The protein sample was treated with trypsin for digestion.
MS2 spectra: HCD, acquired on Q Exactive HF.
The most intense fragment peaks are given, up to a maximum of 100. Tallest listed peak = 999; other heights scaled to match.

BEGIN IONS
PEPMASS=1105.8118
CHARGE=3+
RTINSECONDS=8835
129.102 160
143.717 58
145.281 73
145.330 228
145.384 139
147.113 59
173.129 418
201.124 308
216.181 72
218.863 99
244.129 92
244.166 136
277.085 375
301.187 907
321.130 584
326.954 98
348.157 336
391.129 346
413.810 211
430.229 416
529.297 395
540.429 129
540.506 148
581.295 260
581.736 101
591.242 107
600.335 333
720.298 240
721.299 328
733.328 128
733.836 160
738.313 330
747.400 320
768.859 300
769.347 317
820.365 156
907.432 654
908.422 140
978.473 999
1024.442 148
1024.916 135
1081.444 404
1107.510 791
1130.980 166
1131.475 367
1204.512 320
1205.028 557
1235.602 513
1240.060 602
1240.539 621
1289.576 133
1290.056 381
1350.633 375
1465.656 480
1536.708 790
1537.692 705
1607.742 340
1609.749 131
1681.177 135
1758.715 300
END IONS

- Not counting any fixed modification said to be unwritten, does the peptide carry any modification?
  Reportable modification: yes; oxidation on M3, carbamidomethylation on C13, trioxidation on C14 and carbamidomethylation on C22.

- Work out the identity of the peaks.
  y1 +K: 147.113
y2 +P: 244.166
y3 +G: 301.187
y4 +E: 430.229
y5 +V: 529.297
y6 +A: 600.335
y7 +F: 747.400
y8 +C(cam): 907.432
y9 +A: 978.473
y10 +E: 1107.510
y11 +K: 1235.602
y12 +D: 1350.633
y13 +D: 1465.656
y13(2+): 733.328
y14 +A: 1536.708
y14(2+): 768.859
y15 +A: 1607.742
y16 +C(triox): 1758.715
y19(2+) +DKC(cam): 1081.444
y20(2+) +V: 1130.980
y21(2+) +F: 1204.512
y23(2+) +VA: 1289.576
b2 +TV: 201.124
b3 +M(ox): 348.157
b5 +EN: 591.242
b6 +F: 738.313
b8 +VA: 908.422
y1-18: 129.102
b6-18: 720.298
b6-17: 721.299
b7-17: 820.365
a2: 173.129
internal DK: 244.129
internal M(ox)E: 277.085
internal M(ox)EN: 391.129
y13(2+) iso1: 733.836
y20(2+) iso1: 1131.475

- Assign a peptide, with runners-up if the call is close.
  TVM(ox)ENFVAFVDKC(cam)C(triox)AADDKEAC(cam)FAVEGPK
How sure: probable, 85%
Not ruled out: none of these (unlikely, 15%)

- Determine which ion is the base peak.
  For m/z 978.473, the assignment is y9: the last 9 residues (ACFAVEGPK), charge 1+.

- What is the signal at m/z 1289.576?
  m/z 1289.576 is identified as y23(2+), representing the last 23 residues (VAFVDKCCAADDKEACFAVEGPK), charge 2+.

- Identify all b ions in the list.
  b2, b3, b5, b6 and b8.

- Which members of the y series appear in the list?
  y1, y2, y3, y4, y5, y6, y7, y8, y9, y10, y11, y12, y13, y14, y15, y16, y19, y20, y21 and y23.